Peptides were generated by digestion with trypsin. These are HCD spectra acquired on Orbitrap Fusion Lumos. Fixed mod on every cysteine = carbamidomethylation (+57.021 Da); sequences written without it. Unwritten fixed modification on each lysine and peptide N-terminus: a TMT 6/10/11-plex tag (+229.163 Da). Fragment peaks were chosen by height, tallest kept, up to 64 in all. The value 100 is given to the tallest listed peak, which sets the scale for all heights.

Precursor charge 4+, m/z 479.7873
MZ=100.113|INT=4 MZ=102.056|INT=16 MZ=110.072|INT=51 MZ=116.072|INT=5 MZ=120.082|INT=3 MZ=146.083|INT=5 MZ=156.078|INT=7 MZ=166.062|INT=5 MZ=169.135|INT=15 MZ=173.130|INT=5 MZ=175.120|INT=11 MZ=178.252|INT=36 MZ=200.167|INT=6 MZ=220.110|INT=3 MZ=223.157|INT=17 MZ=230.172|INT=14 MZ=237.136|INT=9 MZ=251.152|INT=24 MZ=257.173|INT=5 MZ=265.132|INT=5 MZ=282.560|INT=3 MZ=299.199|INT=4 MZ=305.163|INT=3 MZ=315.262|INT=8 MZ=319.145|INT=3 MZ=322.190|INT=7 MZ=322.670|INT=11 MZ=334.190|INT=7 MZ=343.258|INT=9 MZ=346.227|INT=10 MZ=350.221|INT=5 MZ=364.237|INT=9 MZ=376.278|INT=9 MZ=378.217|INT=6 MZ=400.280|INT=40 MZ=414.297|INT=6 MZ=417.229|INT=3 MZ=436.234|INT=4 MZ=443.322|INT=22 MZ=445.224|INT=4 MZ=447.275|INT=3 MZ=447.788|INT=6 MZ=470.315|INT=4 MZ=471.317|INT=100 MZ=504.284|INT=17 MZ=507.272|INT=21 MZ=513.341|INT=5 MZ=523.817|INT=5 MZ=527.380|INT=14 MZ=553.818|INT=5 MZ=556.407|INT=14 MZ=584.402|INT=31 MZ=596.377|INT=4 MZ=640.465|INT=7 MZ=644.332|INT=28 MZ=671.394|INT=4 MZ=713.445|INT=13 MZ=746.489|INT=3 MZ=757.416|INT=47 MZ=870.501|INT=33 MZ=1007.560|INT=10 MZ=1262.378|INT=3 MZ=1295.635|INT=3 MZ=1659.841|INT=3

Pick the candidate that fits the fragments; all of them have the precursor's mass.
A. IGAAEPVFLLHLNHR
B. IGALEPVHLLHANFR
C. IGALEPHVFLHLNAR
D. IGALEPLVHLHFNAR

The answer is B.

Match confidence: confident, 99%
Marked peaks:
175.120  y1 +R
322.190  y2 +F
436.234  y3 +N
507.272  y4 +A
644.332  y5 +H
322.670  y5(2+)
757.416  y6 +L
870.501  y7 +L
1007.560  y8 +H
504.284  y8(2+)
553.818  y9(2+) +V
343.258  b1 +I
400.280  b2 +G
471.317  b3 +A
584.402  b4 +L
713.445  b5 +E
523.817  b8(2+) +PVH
305.163  y2-NH3
315.262  a1
443.322  a3
556.407  a4
223.157  internal HL-CO
237.136  internal VH
251.152  internal HL
334.190  internal PVH
350.221  internal VHL
364.237  internal HLL
447.275  internal PVHL
102.056  imm. E
110.072  imm. H
120.082  imm. F
230.172  tag ion